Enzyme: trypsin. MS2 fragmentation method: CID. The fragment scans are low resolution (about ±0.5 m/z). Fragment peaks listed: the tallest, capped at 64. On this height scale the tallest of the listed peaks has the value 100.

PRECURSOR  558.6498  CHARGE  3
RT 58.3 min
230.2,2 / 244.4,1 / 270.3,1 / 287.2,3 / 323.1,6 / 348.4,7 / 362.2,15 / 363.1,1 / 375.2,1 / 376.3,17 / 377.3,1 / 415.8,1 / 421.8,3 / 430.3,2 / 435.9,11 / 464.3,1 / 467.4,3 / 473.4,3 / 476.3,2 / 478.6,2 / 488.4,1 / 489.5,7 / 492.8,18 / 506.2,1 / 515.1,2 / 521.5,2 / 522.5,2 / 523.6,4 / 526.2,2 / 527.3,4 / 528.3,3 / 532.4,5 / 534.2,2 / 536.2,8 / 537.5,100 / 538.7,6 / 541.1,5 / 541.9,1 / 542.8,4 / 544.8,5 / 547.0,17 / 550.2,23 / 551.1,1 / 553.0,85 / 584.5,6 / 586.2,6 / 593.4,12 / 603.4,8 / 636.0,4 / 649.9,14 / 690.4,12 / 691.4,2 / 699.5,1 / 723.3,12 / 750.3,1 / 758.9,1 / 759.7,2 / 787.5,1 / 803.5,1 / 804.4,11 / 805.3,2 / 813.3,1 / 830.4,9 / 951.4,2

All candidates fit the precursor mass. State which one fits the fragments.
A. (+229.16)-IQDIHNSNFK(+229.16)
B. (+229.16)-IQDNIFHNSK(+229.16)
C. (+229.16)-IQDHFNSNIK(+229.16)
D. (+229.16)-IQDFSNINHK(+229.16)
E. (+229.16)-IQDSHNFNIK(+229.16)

Answer: C

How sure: 99%
Assignments: 376.3 y1; 603.4 y3; 690.4 y4; 804.4 y5; 476.3 y6²⁺; 544.8 y7²⁺; 586.2 b3; 723.3 b4; 362.2 b4²⁺; 435.9 b5²⁺; 492.8 b6²⁺; 536.2 b7²⁺; 649.9 b9²⁺; 527.3 b7-H2O²⁺; 593.4 b8²⁺ or y8-H2O²⁺; 553.0 prec-H2O³⁺; 377.3 y1 13C; 691.4 y4 13C; 805.3 y5 13C